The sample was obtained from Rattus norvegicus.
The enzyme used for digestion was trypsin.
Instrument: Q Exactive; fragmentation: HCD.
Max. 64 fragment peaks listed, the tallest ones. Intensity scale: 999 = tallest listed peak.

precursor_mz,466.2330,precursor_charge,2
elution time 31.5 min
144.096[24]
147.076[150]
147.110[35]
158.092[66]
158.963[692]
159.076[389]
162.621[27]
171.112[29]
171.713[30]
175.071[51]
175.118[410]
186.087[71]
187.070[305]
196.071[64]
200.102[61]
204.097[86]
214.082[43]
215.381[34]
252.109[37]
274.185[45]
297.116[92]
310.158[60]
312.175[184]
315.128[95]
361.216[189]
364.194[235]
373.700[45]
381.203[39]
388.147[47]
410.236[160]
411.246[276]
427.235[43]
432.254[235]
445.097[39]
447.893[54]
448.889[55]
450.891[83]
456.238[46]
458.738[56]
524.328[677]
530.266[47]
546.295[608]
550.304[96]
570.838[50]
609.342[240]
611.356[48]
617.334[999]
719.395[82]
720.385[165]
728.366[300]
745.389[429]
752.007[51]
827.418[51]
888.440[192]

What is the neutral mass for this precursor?
The expression (m/z − 1.00728) × 2 evaluates to 930.451 Da.

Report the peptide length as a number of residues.
The peptide has 9 residues.

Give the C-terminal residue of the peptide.
Residue: arginine (R).

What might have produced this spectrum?
DAQANASVR
Conf.: confident, 99%

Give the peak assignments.
617.334 y6 | 546.295 y5 | 745.389 y7 | 175.118 y1 | 159.076 a2 | 187.070 b2 | 728.366 y7-NH3 | 364.194 y7-H2O^2 | 432.254 y4 | 361.216 y3 | 315.128 b3 | 297.116 b3-H2O | 186.087 int(AN) | 158.092 y1-NH3 | 200.102 int(AQ) | 274.185 y2

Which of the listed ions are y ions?
y1, y2, y3, y4, y5, y6 and y7.